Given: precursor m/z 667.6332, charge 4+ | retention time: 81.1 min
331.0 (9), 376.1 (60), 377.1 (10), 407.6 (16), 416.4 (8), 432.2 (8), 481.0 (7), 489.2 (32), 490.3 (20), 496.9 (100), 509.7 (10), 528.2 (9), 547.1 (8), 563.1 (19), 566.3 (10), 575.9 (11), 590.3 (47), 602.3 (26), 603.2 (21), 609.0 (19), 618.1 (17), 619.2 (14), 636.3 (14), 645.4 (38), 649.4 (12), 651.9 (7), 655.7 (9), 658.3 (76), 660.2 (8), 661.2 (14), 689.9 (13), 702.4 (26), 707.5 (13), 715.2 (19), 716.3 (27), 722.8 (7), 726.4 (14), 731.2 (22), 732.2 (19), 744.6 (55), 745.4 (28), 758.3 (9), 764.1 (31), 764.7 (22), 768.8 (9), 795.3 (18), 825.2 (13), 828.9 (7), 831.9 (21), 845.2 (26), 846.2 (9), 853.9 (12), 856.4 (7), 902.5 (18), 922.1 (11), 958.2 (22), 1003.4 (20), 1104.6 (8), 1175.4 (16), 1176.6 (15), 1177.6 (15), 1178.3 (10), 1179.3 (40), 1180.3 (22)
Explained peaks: 416.4: y3 | 432.2: a2 | 547.1: b3 | 590.3: y10(2+) | 645.4: y5-NH3 | 660.2: b4 | 744.6: b10(2+) | 828.9: b12(2+) | 853.9: y13(2+) | 922.1: b14(2+) | 1104.6: y18(2+)
Ranking:
1) [TMT6plex]-ETSITAEGLK[TMT6plex]PASVYVFQIR (99%)
Modified residues: a TMT 6/10/11-plex tag on the N-terminus and a TMT 6/10/11-plex tag on K10 | Elemental formula: C116[13C]8H201N27[15N]2O35 | Error: -0.5 ppm | Cleavages seen: 8 of 19 | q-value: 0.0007 | Order not fixed by the main ion series: E1-T2, T5-E7, G8-K10, P11-A12, S13-V14, Y15-F17, Q18-R20

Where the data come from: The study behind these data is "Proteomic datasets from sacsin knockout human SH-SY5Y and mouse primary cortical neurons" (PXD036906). The biological material was derived from Mus musculus. Digestion: trypsin. Method used for fragmentation: CID. The fragment scans are low resolution (about ±0.5 m/z).